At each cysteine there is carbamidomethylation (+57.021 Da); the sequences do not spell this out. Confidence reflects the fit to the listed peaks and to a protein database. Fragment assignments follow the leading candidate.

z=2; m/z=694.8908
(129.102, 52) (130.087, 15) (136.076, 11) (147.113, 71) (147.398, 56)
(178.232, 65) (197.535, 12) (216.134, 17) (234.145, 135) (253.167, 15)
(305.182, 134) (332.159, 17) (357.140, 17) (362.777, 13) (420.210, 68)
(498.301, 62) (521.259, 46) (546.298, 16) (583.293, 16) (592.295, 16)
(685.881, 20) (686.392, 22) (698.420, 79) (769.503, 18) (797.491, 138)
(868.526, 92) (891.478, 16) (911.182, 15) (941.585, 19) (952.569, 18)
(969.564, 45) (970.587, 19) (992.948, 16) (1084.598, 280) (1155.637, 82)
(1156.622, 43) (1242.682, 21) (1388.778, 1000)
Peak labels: 147.113 [y(1) +K]; 234.145 [y(2) +S]; 305.182 [y(3) +A]; 420.210 [y(4) +N(+0.98)]; 521.259 [y(5) +T]; 592.295 [y(6) +A]; 891.478 [y(9) +SIV]; 498.301 [b(4)]; 698.420 [b(6) +SI]; 797.491 [b(7) +V]; 868.526 [b(8) +A]; 969.564 [b(9) +T]; 1084.598 [b(10) +N(+0.98)]; 1155.637 [b(11) +A]; 1242.682 [b(12) +S]; 129.102 [y(1)-18]; 130.087 [y(1)-17]; 216.134 [y(2)-18]; 253.167 [b(2)-17]; 685.881 [prec-18^2]; 1388.778 [prec]
Proposed sequence: LRIDSIVATN(+0.98)ASK
ID confidence: 99%
Calculated monoisotopic mass: 1387.7671 Da
Backbone bonds with an ion: 8 of 12
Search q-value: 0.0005
Residues the ladder does not order: L1-D4, S5-I6

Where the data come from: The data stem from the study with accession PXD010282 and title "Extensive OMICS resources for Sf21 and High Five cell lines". Organisms in this study: Spodoptera frugiperda and Trichoplusia ni. Sample details: strain: High Five; material: cells; extract: tryptic peptides, high pH reversed-phase prefractionated; method: MaxQuant Andromeda peak list, HCD FTMS. Cleaved with trypsin. Note that fragments of known charge are reported as if singly charged.